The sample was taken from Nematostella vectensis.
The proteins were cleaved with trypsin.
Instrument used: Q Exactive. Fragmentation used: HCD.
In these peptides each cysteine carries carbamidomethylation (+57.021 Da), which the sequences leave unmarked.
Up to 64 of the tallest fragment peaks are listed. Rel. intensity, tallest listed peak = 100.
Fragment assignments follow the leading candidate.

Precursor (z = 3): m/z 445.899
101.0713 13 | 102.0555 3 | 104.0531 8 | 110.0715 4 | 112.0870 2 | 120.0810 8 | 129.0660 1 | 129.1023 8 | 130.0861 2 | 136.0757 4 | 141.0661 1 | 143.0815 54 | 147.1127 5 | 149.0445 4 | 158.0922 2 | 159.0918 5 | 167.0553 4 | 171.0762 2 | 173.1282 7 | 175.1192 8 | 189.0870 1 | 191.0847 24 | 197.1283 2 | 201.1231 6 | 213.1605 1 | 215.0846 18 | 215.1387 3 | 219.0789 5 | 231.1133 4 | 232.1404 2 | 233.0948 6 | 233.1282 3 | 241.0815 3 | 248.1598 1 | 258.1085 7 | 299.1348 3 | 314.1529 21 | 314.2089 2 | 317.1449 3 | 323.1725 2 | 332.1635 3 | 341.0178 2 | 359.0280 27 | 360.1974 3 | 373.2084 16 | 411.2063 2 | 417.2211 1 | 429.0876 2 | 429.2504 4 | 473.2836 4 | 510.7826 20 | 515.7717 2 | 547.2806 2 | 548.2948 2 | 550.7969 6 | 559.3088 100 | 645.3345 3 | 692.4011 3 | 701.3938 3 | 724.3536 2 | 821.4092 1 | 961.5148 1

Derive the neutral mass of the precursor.
Neutral mass = 3 × (m/z − 1.00728) = 1334.675 Da.

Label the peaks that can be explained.
y1 +R (175.1192) | y2 +G (232.1404) | y3 +Q (360.1974) | y4 +I (473.2836) | y6 +VQ(deam) (701.3938) | y7++ +R (429.2504) | y8++ +Y (510.7826) | y9++ +P (559.3088) | y9+++ (373.2084) | b2 +SM (219.0789) | y1-NH3 (158.0922) | y9-NH3++ (550.7969) | a2 (191.0847) | internal PYR (417.2211) | internal PYRVQ(deam) (645.3345) | Imm-Q (101.0713) | Imm-M (104.0531) | Imm-R-NH3 (112.0870) | Imm-Y (136.0757)

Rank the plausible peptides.
SMPYRVQ(deam)IQGR
Probability correct: 0.95